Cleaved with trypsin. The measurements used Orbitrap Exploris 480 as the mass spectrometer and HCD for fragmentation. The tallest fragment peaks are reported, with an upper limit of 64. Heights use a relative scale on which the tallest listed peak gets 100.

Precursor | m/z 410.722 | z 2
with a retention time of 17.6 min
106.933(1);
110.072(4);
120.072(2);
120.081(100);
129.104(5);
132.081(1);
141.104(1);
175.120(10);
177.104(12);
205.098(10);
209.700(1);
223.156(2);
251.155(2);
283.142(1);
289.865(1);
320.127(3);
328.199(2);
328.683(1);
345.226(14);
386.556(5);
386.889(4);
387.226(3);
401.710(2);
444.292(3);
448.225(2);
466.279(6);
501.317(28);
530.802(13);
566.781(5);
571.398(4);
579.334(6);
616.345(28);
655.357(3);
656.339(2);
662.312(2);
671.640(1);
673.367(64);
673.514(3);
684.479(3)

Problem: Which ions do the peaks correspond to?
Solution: 120.081 -> imm F | 175.120 -> y1 | 177.104 -> a2 | 205.098 -> b2 | 320.127 -> b3 | 328.199 -> y3-NH3 | 345.226 -> y3 | 444.292 -> y4 | 501.317 -> y5 | 616.345 -> y6 | 655.357 -> y7-H2O | 656.339 -> y7-NH3 | 673.367 -> y7

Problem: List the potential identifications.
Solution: FGDGVGLR (prob. 0.99)

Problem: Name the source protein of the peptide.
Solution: YeeE/YedE family protein (C3Y92_17400, A0A4V0YR84, Solidesulfovibrio carbinolicus), residues 104 to 111.

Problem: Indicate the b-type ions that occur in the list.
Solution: b2 and b3.

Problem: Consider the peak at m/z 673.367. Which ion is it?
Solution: m/z 673.367 is due to y7, that is, the last 7 residues (GDGVGLR), charge 1+.